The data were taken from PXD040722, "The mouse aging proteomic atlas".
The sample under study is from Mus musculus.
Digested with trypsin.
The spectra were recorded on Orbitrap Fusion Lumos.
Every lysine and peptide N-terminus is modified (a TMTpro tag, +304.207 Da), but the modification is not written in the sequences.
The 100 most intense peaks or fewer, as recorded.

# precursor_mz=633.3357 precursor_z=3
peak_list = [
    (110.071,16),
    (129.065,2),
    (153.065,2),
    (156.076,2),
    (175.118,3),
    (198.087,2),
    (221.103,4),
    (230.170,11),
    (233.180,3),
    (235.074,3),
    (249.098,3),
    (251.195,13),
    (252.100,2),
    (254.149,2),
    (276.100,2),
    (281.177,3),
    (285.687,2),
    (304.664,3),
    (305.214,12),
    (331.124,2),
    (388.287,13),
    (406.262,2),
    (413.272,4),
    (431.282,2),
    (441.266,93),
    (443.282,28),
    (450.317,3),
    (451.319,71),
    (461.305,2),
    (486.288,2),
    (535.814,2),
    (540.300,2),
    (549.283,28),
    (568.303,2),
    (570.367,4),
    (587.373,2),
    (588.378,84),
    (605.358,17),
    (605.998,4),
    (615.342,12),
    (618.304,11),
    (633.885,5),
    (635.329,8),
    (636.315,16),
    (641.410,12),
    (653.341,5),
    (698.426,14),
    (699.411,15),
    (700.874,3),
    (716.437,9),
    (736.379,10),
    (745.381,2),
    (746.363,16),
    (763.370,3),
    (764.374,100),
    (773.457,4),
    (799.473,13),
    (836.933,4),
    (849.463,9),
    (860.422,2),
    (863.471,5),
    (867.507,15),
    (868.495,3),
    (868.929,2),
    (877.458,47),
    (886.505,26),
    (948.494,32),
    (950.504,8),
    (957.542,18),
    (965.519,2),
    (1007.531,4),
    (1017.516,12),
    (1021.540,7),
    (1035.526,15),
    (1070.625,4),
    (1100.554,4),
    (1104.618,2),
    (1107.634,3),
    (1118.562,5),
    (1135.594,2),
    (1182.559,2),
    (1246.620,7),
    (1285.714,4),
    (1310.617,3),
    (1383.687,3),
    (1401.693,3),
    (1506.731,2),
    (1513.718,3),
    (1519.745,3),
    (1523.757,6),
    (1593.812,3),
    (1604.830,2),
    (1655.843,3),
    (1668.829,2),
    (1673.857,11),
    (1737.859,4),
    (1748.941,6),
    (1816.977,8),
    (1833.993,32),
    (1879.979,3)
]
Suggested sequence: EDSQLASM(ox)QHK - 99%
Modified residues: oxidation on M8; Chemical formula: C67[13C]14H134N18[15N]4O27S; Cleavages seen: 9 of 10; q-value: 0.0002; Protein's organism: Mus musculus
Ions assigned: imm. H = 110.07 | int SM(ox) = 235.07 | int M(ox)Q = 276.10 | whole tag = 305.21 | int DSQ = 331.12 | a1 = 406.26 | y1 = 451.32 | b2 = 549.28 | y2-H2O = 570.37 | y2 = 588.38 | b3-H2O = 618.30 | b3 = 636.32 | y3-H2O = 698.43 | y3-NH3 = 699.41 | y3 = 716.44 | a4 = 736.38 | b4-H2O = 746.36 | b4 = 764.37 | y4-CH4SO = 799.47 | a5 = 849.46 | b5-NH3 = 860.42 | y4 = 863.47 | b5 = 877.46 | y5-CH4SO = 886.51 | b6 = 948.49 | y5 = 950.50 | y6-CH4SO = 957.54 | a7 = 1007.53 | b7-H2O = 1017.52 | y6 = 1021.54 | b7 = 1035.53 | y7-CH4SO = 1070.63 | b8-CH4SO = 1118.56 | b8 = 1182.56 | b9-CH4SO = 1246.62 | y9-CH4SO = 1285.71 | b9 = 1310.62 | b10-CH4SO = 1383.69